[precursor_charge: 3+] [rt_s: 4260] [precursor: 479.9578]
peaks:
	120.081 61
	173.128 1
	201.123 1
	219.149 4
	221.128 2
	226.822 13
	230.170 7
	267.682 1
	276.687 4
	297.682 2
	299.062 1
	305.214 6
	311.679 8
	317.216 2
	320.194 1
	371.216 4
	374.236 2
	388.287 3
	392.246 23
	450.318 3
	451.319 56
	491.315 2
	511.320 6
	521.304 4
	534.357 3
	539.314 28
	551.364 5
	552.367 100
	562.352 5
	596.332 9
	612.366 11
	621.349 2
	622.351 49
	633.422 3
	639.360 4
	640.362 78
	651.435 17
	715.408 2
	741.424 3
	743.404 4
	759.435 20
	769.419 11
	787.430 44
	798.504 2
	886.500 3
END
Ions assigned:
* 451.319 = y1 +K[TMTpro]
* 552.367 = y2 +T
* 276.687 = y2++
* 651.435 = y3 +V
* 798.504 = y4 +F
* 392.246 = b1 +[TMTpro]-S
* 539.314 = b2 +F
* 640.362 = b3 +T
* 787.430 = b4 +F
* 886.500 = b5 +V
* 534.357 = y2-H2O
* 267.682 = y2-H2O++
* 633.422 = y3-H2O
* 317.216 = y3-H2O++
* 521.304 = b2-H2O
* 622.351 = b3-H2O
* 769.419 = b4-H2O
* 511.320 = a2
* 612.366 = a3
* 759.435 = a4
* 173.128 = internal VT-CO
* 201.123 = internal VT
* 120.081 = imm(F)
* 305.214 = intact tag
Interpretation: [TMTpro]-SFTFVTK[TMTpro] (confident)
Modified residues: a TMTpro tag on the N-terminus and a TMTpro tag on K7
Elemental formula: C56[13C]14H110N10[15N]4O17
Monoisotopic mass: 1436.8524 Da
Mass error: -0.6 ppm
Intensity explained: 86%
Backbone bonds with an ion: 6 of 6

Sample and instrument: Protein cleavage by trypsin. MS used: Orbitrap Fusion Lumos.